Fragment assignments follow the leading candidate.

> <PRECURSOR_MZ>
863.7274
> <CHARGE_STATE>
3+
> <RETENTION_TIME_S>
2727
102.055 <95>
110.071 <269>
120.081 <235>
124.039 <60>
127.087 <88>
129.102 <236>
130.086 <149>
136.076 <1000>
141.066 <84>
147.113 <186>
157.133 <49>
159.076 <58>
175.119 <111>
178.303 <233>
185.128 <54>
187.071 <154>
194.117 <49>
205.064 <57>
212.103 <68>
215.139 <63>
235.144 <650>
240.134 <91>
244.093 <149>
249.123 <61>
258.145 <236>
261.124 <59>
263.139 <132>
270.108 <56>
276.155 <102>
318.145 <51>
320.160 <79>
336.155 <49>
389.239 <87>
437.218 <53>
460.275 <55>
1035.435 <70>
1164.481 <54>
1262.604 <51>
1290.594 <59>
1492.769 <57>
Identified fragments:
147.113 y1 +K
276.155 y2 +E
389.239 y3 +L
460.275 y4 +A
1492.769 y13
263.139 b2 +YV
320.160 b3 +G
129.102 y1-H2O
130.086 y1-NH3
258.145 y2-H2O
235.144 a2
157.133 int LA-CO
159.076 int GE-CO
185.128 int LA
187.071 int GE
205.064 int GM(+15.99)
244.093 int GEG
249.123 int FT
102.055 immonium E
120.081 immonium F
136.076 immonium Y
Sequences that fit: {"YVGEGM(+15.99)EEGEFTEAREDLAALEK": "90%"}
Theoretical neutral mass: 2588.1588 Da; Cleavages seen: 7 of 22; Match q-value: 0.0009; Peptide ends: one end was not made by the enzyme; Residues whose order the peaks leave open: Y1-V2, E4-E10, F11-A19

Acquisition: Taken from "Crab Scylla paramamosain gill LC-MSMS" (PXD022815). Species sampled: Scylla paramamosain. Proteins were subjected to digestion with trypsin. Measured on Orbitrap Fusion Lumos (HCD).